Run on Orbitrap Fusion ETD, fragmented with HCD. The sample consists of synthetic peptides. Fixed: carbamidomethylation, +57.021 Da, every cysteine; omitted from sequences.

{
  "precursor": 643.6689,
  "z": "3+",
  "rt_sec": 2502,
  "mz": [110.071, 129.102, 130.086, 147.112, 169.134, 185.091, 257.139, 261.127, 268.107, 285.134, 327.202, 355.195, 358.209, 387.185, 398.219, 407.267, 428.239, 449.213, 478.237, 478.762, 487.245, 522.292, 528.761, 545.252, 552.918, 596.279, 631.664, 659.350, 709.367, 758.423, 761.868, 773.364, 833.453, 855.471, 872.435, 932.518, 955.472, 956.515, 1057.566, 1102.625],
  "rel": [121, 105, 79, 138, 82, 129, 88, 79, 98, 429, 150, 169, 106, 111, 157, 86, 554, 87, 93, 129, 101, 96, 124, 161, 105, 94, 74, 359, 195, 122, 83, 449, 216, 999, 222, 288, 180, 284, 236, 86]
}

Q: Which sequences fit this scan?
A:
  FHLM(ox)VEVTTPVHDFLK | firm, 99%

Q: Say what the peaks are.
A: 110.071 = immonium H | 129.102 = y1-18 | 130.086 = y1-17 | 147.112 = y1 | 257.139 = a2 | 261.127 = LM(ox) internal | 285.134 = b2 | 387.185 = b6^2+ | 398.219 = b3 | 407.267 = y3 | 428.239 = y7^2+ | 449.213 = PVHD internal | 478.237 = b8-18^2+ | 478.762 = y8^2+ | 487.245 = b8^2+ | 522.292 = y4 | 528.761 = b9-18^2+ | 545.252 = b4 | 596.279 = PVHDF internal | 659.350 = y5 | 709.367 = b6-64 | 758.423 = y6 | 761.868 = b13^2+ | 773.364 = b6 | 855.471 = y7 | 872.435 = b7 | 955.472 = b8-18 | 956.515 = y8 | 1057.566 = y9

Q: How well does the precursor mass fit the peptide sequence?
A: Error -0.9 ppm vs. calculated m/z 643.6695.

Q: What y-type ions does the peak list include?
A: y1, y3, y4, y5, y6, y7, y8 and y9.